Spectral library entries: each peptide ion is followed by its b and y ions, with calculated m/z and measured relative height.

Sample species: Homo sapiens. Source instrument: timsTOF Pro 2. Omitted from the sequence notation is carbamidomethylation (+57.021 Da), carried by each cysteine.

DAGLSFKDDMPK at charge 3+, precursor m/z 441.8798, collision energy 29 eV
(244.093, 85) "b3"
(244.166, 100) "y2"
(357.177, 99) "b4"
(367.181, 87) "y6(2+)"
(375.206, 62) "y3"
(440.715, 95) "y7(2+)"
(484.231, 69) "y8(2+)"
(490.233, 62) "y4"
(569.284, 81) "y10(2+)"
(604.803, 73) "y11(2+)"
(605.260, 57) "y5"
(719.372, 50) "b7"
(733.355, 43) "y6"
(834.399, 48) "b8"
(880.423, 50) "y7"
(949.426, 81) "b9"
(967.455, 30) "y8"

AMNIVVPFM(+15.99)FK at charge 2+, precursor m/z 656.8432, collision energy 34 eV
(317.128, 42) "b3"
(430.212, 65) "b4"
(529.280, 52) "b5"
(588.285, 40) "y4"
(685.338, 100) "y5"
(784.406, 61) "y6"
(883.475, 32) "y7"
(1110.602, 15) "y9"

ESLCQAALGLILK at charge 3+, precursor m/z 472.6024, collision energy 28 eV
(260.197, 25) "y2"
(330.166, 54) "b3"
(373.281, 18) "y3"
(486.365, 34) "y4"
(490.197, 19) "b4"
(543.386, 71) "y5"
(618.255, 25) "b5"
(656.471, 100) "y6"
(689.292, 22) "b6"
(727.508, 31) "y7"
(760.329, 21) "b7"
(798.545, 47) "y8"

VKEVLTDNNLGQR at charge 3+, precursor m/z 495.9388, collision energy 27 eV
(303.178, 37) "y2"
(357.213, 36) "b3"
(360.199, 92) "y3"
(456.282, 53) "b4"
(459.225, 76) "y8(2+)"
(473.283, 99) "y4"
(565.302, 26) "y10(2+)"
(569.366, 100) "b5"
(587.326, 30) "y5"
(670.413, 30) "b6"
(701.369, 22) "y6"
(785.440, 46) "b7"
(816.396, 30) "y7"
(899.483, 39) "b8"
(917.444, 42) "y8"
(1013.526, 40) "b9"

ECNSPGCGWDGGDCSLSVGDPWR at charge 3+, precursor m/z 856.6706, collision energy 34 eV
(290.081, 62) "b2"
(404.123, 39) "b3"
(458.251, 60) "y3"
(491.155, 75) "b4"
(508.762, 69) "y9(2+)"
(573.278, 36) "y4"
(588.208, 22) "b5"
(588.777, 32) "y10(2+)"
(630.299, 100) "y5"
(703.312, 68) "y13(2+)"
(729.368, 75) "y6"
(760.825, 65) "y14(2+)"
(805.260, 43) "b7"
(816.400, 92) "y7"
(862.282, 52) "b8"
(882.376, 46) "y16(2+)"
(929.484, 28) "y8"
(1016.516, 24) "y9"
(1039.428, 68) "y19(2+)"
(1048.361, 51) "b9"
(1082.944, 67) "y20(2+)"
(1163.388, 31) "b10"
(1392.458, 13) "b13"
(1405.616, 24) "y13"

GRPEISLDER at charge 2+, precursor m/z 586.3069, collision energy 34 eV
(304.162, 100) "y2"
(419.188, 29) "y3"
(440.225, 38) "b4"
(532.273, 26) "y4"
(553.309, 48) "b5"
(619.305, 19) "y5"
(640.341, 20) "b6"
(732.389, 29) "y6"
(753.425, 29) "b7"
(861.431, 31) "y7"
(868.452, 99) "b8"
(958.484, 46) "y8"
(997.495, 24) "b9"